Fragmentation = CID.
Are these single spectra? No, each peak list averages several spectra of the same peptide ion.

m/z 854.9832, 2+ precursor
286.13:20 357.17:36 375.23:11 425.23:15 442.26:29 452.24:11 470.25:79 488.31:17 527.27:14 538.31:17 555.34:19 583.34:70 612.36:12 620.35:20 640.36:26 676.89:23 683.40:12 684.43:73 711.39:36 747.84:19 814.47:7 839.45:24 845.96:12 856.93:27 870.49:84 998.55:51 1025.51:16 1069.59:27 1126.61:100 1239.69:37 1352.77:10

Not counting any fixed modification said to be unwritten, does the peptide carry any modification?
None to report.

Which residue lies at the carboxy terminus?
Residue: arginine (R).

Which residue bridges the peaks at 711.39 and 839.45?
Between the peaks lies a gap of 128.06, matching glutamine (Q), for which the residue mass is 128.06.

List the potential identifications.
GDLALLGAQGEPVLTVR
Chance of being right: 0.99
Lower-ranked matches: n/a

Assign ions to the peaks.
286.13 -> b3, 357.17 -> b4, 375.23 -> y3, 442.26 -> a5, 452.24 -> b5-H2O, 470.25 -> b5, 488.31 -> y4, 555.34 -> a6, 583.34 -> b6, 612.36 -> a7, 620.35 -> y12^2+, 640.36 -> b7, 676.89 -> y13^2+, 683.40 -> a8, 684.43 -> y6, 711.39 -> b8, 839.45 -> b9, 845.96 -> precursor-H2O^2+, 870.49 -> y8, 998.55 -> y9, 1025.51 -> b11, 1069.59 -> y10, 1126.61 -> y11, 1239.69 -> y12, 1352.77 -> y13

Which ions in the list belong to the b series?
b3, b4, b5, b6, b7, b8, b9 and b11.

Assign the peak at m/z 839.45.
m/z 839.45 is labelled b9, which refers to the first 9 residues (GDLALLGAQ), charge 1+.

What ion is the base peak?
The signal at m/z 1126.61 is annotated y11: the last 11 residues (GAQGEPVLTVR), charge 1+.